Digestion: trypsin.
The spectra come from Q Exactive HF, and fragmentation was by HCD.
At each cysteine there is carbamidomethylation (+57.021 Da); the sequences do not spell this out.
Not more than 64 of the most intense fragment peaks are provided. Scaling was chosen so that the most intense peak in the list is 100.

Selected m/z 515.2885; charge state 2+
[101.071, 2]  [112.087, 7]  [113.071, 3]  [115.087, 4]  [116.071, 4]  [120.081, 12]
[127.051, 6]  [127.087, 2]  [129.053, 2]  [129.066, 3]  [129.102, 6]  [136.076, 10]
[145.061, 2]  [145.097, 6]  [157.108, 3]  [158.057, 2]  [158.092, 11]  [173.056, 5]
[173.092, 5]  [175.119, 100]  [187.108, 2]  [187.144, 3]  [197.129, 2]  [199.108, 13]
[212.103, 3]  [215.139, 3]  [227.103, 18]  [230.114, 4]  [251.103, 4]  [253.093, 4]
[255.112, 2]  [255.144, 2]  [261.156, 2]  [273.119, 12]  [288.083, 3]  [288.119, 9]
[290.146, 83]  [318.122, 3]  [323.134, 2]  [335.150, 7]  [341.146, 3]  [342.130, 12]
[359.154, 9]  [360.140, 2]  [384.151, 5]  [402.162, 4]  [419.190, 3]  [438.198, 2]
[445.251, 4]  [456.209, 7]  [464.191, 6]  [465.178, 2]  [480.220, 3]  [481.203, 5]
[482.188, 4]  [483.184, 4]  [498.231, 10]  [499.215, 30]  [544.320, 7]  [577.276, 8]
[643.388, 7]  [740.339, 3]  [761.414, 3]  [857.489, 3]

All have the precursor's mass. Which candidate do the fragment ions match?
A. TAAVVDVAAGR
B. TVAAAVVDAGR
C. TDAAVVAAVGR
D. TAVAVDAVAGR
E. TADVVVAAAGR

Which one? E, TADVVVAAAGR.

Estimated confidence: secure
Matched peaks: immonium R-17 = 112.087; a2 = 145.097; y1-18 = 157.108; y1-17 = 158.092; b2 = 173.092; y1 = 175.119; b3 = 288.119; y5 = 445.251; y6 = 544.320; y7 = 643.388; y9 = 857.489
Likely also present: GDDYLECR (2+), giving b2 = 173.056; b3 = 288.083; y2 = 335.150; y3 = 464.191; y4 = 577.276; y5 = 740.339